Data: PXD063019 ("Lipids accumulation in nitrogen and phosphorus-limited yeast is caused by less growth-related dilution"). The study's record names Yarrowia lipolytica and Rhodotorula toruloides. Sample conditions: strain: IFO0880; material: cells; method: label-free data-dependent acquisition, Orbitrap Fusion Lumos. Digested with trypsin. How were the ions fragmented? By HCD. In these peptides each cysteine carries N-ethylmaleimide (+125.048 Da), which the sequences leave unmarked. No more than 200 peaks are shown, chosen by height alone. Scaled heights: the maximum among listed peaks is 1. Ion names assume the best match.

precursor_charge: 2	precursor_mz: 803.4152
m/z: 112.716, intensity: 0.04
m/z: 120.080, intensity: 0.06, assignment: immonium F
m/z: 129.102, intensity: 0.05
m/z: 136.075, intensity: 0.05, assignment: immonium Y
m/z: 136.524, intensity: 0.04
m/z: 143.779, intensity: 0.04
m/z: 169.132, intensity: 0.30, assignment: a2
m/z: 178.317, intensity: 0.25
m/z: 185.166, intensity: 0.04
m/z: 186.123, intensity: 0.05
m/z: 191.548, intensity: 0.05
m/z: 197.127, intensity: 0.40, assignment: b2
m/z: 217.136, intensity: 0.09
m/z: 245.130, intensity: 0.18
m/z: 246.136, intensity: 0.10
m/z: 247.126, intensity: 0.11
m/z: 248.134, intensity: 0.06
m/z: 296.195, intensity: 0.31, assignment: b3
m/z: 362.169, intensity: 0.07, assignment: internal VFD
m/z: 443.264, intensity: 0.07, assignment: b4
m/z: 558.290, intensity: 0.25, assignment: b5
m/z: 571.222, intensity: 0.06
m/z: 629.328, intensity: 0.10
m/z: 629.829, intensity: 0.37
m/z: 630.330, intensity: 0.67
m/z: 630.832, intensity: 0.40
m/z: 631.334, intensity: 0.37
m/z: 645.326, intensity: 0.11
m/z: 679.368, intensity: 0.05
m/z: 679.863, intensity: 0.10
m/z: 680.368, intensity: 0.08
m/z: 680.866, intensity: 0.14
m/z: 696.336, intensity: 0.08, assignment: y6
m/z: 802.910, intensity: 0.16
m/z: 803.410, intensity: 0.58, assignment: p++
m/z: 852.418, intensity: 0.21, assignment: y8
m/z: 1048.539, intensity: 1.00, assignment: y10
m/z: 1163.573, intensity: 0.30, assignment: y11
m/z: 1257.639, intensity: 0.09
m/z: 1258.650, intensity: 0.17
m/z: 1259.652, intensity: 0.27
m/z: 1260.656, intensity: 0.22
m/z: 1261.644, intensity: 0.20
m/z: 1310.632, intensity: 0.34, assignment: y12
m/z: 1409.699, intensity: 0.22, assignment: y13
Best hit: PVVFDPVGVGATEYR
Reliability: fairly confident, 90%
Next best: none found
Calculated monoisotopic mass: 1604.8199 Da
Mass error: -2.5 ppm
Neutral mass: 1604.816 Da
Residues the ladder does not order: P1-V2, P6-V7, G8-V9, G10-R15